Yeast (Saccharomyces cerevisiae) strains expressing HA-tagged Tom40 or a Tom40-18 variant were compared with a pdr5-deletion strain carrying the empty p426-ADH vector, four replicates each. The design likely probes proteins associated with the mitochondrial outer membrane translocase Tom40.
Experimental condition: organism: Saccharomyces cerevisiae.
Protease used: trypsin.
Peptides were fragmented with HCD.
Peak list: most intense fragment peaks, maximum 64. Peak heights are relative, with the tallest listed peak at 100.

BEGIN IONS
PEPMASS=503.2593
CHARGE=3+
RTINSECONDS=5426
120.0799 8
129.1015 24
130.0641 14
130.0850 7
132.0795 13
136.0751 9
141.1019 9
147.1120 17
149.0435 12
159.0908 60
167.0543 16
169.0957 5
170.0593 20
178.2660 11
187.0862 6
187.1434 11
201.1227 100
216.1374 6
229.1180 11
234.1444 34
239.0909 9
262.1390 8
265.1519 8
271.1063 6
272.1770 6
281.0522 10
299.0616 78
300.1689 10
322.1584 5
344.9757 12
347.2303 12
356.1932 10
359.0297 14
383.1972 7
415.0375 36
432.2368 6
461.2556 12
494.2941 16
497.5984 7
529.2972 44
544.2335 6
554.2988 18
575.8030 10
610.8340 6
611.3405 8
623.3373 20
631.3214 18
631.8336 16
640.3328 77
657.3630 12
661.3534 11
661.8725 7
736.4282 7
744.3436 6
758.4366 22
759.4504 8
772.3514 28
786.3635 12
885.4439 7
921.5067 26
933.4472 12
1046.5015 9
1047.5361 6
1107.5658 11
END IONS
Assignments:
120.0799,imm. F
129.1015,y1-H2O
130.0850,y1-NH3
147.1120,y1
201.1227,a2
216.1374,y2-H2O
229.1180,b2
234.1444,y2
322.1584,b5++
347.2303,y3
494.2941,y4
544.2335,int(EREE)
575.8030,y9++
623.3373,y5
631.3214,y10-H2O++
640.3328,y10++
736.4282,y6
772.3514,b6
885.4439,b7
Candidate sequences:
1) DIEREEIEFLSK	0.99
Theoretical neutral mass: 1506.7566 Da
Mass error: -0.3 ppm
Explained intensity: 39%
Cleavages seen: 9 of 11
Neutral mass: 1506.756 Da